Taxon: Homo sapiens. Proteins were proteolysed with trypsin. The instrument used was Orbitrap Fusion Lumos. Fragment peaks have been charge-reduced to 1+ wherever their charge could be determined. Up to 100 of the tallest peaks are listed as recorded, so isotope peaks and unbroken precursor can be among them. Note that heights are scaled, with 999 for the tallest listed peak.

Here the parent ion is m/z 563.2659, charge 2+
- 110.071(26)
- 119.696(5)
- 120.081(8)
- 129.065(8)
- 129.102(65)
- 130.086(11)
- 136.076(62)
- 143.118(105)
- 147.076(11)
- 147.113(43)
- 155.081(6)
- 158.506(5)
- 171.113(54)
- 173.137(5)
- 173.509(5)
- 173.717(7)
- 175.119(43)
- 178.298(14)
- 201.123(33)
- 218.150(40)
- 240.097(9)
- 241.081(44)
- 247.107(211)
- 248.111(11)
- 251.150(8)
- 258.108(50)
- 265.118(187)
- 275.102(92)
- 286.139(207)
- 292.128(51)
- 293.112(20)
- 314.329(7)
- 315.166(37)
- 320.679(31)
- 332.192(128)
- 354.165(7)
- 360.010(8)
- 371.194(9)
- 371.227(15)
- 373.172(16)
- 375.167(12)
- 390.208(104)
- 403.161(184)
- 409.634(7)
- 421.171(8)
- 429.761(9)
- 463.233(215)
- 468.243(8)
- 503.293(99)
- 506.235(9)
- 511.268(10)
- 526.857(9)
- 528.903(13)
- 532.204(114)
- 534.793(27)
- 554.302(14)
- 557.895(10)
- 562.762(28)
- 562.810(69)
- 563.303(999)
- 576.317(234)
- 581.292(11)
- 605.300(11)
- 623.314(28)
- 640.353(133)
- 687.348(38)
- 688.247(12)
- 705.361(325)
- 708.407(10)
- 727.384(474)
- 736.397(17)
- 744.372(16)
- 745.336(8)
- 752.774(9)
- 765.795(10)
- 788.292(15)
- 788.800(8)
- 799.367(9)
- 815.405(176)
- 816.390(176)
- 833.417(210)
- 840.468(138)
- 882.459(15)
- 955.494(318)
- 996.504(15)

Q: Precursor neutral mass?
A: First m/z − 1.00728, then × 2: 1124.517 Da.

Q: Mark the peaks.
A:
* 147.113 = y1 +K
* 218.150 = y2 +A
* 332.192 = y3 +N
* 463.233 = y4 +M
* 576.317 = y5 +L
* 705.361 = y6 +E
* 833.417 = y7 +Q
* 293.112 = b2 +EY
* 421.171 = b3 +Q
* 129.102 = y1-H2O
* 130.086 = y1-NH3
* 201.123 = y2-NH3
* 315.166 = y3-NH3
* 687.348 = y6-H2O
* 815.405 = y7-H2O
* 816.390 = y7-NH3
* 275.102 = b2-H2O
* 403.161 = b3-H2O
* 532.204 = b4-H2O
* 265.118 = a2
* 240.097 = internal-QE-H2O
* 258.108 = internal-QE
* 292.128 = internal-YQ
* 371.194 = internal-QEL
* 136.076 = imm Y

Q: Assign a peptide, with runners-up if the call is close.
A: EYQELMNAK [almost certain, 99%]

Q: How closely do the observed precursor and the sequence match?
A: We calculate m/z 563.2659, so the error is 0.0 ppm.